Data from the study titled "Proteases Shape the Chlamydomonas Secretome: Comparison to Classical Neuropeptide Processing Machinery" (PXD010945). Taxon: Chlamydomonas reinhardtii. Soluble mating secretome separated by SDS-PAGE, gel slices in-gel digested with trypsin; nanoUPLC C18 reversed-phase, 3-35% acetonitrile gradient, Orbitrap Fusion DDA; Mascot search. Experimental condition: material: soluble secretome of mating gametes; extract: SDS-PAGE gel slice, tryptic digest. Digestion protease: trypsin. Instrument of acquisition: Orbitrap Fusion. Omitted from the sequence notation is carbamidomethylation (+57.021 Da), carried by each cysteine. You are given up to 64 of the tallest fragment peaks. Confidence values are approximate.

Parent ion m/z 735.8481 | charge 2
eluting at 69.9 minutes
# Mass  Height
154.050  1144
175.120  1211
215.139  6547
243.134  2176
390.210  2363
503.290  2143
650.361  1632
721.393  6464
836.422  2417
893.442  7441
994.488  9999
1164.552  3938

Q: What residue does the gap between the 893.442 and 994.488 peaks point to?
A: Gap of 101.046 observed, consistent with residue mass 101.048 for threonine (T).

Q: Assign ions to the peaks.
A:
m/z 175.120: y1
m/z 390.210: y3
m/z 503.290: y4
m/z 650.361: y5
m/z 721.393: y6
m/z 836.422: y7
m/z 893.442: y8
m/z 994.488: y9
m/z 243.134: b2
m/z 1164.552: y11-CH4SO
m/z 215.139: a2

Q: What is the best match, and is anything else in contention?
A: LESM[Oxidation]TGDAFLNTR 99%

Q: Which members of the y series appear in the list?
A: y1, y3, y4, y5, y6, y7, y8 and y9.

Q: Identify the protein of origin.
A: Activator of Hsp90 ATPase AHSA1-like N-terminal domain-containing protein (CHLRE_03g199300v5, A0A2K3DZH5), residues 62 to 74.

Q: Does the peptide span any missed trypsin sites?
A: Missed sites: 0.